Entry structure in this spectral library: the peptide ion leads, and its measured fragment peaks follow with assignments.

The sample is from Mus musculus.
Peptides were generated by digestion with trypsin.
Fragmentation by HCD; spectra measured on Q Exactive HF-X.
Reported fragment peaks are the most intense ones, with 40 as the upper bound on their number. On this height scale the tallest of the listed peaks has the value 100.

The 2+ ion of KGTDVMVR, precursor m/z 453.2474
{70.066, 29}
{72.082, 16} <Imm-V>
{74.061, 17} <Imm-T>
{84.045, 6}
{84.081, 100} <Imm-K-NH3>
{86.097, 21}
{110.072, 22}
{120.081, 18}
{129.102, 75}
{145.097, 38}
{173.092, 32}
{175.119, 25} <y1>
{209.140, 12}
{226.118, 3}
{234.145, 3}
{237.135, 5}
{244.165, 4}
{275.209, 4}
{310.140, 1}
{339.240, 1}
{385.175, 2} <b4-NH3>
{388.203, 2} <y3-NH3>
{391.188, 3}
{396.226, 3}
{405.228, 5} <y3>
{444.242, 7} <precursor-H2O(2+)>
{444.736, 18} <precursor-NH3(2+)>
{504.295, 16} <y4>
{508.302, 4}
{556.830, 17}
{592.348, 7}
{619.325, 7} <y5>
{620.320, 2}
{645.407, 8}
{671.283, 9}
{720.371, 10} <y6>
{759.394, 4}
{770.365, 3}
{777.392, 42} <y7>
{914.553, 2}
How sure: almost certain

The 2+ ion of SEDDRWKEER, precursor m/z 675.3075
{112.087, 3} <Imm-R-NH3>
{129.102, 15}
{147.113, 7}
{175.119, 36} <y1>
{189.087, 4} <a2>
{214.694, 12}
{216.135, 4}
{217.082, 2} <b2>
{230.114, 54}
{234.145, 24}
{244.166, 4}
{303.213, 3}
{304.162, 38} <y2>
{315.203, 3}
{333.213, 33}
{343.198, 100}
{414.271, 12}
{430.227, 3}
{442.267, 32}
{446.297, 28}
{452.244, 18} <y6(2+)>
{504.250, 5}
{509.757, 28} <y7(2+)>
{529.294, 6}
{567.271, 8} <y8(2+)>
{747.378, 4} <y5>
{789.312, 2} <b6>
{809.821, 2}
{901.408, 2}
{917.404, 3} <b7>
{1018.461, 2} <a8>
{1028.441, 2} <b8-H2O>
{1046.455, 11} <b8>
{1175.492, 5} <b9>
{1193.511, 2}
{1194.496, 3}
How sure: almost certain